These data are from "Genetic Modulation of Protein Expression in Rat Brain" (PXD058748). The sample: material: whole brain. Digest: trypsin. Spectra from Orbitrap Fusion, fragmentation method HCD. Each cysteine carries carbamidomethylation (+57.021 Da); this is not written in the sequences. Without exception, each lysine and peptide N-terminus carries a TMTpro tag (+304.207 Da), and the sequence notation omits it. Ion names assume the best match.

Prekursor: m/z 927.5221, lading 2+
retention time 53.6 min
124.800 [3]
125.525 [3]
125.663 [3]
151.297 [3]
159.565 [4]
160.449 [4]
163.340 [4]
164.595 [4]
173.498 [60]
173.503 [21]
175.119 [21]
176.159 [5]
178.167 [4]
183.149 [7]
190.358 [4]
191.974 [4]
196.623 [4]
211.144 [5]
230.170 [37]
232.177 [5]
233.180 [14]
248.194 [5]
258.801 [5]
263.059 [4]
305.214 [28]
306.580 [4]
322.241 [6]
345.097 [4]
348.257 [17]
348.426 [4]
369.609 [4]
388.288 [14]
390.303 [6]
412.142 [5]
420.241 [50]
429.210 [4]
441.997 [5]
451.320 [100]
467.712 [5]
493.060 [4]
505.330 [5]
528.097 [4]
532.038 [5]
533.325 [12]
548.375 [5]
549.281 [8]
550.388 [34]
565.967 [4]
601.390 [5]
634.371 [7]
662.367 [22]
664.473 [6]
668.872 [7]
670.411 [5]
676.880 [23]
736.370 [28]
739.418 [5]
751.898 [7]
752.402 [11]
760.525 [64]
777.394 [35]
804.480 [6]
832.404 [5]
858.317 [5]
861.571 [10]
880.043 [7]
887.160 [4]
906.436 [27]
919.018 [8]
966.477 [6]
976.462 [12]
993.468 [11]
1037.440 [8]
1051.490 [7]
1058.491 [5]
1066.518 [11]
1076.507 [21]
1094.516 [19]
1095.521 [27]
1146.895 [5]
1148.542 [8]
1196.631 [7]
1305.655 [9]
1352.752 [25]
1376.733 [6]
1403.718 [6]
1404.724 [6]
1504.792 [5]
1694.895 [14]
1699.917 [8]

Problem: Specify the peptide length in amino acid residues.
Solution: The peptide is 11 residues long.

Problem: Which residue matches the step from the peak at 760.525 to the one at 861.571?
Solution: The residue mass of threonine (T) is 101.048, which matches the gap of 101.046.

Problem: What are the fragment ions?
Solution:
m/z 305.214: tag ion
m/z 420.241: b1
m/z 451.320: y1
m/z 505.330: a2
m/z 533.325: b2
m/z 550.388: y2
m/z 634.371: a3
m/z 662.367: b3
m/z 760.525: y4
m/z 777.394: b4
m/z 861.571: y5
m/z 906.436: b5
m/z 993.468: b6
m/z 1066.518: a7
m/z 1076.507: b7-H2O
m/z 1094.516: b7
m/z 1403.718: b10
m/z 1404.724: b10 isotope

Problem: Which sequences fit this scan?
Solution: DLEDESTPIVK
Reliability: 99%